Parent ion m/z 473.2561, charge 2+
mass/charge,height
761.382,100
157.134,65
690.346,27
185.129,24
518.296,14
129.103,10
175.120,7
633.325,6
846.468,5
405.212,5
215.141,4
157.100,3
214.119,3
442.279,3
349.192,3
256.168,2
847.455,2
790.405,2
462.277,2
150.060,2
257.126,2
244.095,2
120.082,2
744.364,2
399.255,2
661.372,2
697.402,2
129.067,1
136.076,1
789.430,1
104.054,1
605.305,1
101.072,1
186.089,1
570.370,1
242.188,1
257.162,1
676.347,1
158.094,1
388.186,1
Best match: AIAGDLTER, very strong, 99%
Precursor mass error: +5.2 ppm | Explained intensity: 83% | Cleavages seen: 6 of 8 | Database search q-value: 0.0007 | Precursor neutral mass: 944.498 Da
Annotated peaks:
* 761.382 = y7
* 157.134 = a2
* 690.346 = y6
* 185.129 = b2
* 518.296 = y4
* 175.120 = y1
* 633.325 = y5
* 405.212 = y3
* 215.141 = int(LT)
* 256.168 = b3
* 244.095 = int(AGD)
* 744.364 = y7-17
* 129.067 = int(AG)
* 101.072 = int(AG-28)
* 158.094 = y1-17
* 388.186 = y3-17

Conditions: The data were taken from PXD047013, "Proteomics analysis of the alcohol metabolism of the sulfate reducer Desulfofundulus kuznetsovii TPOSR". Source species: Desulfofundulus sp. TPOSR. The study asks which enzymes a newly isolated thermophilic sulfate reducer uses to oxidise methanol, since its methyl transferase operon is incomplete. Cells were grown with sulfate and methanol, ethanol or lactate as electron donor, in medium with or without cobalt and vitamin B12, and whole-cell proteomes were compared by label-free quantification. Sample conditions: strain: TPOSR (DSM 110707); genome: GCF_011393055.1; material: cells; treatment: methanol (20 mM) as electron donor; time: mid-exponential phase. The peptides come from proteins digested with trypsin. Instrument used: Orbitrap Exploris 480. Fragmentation used: HCD.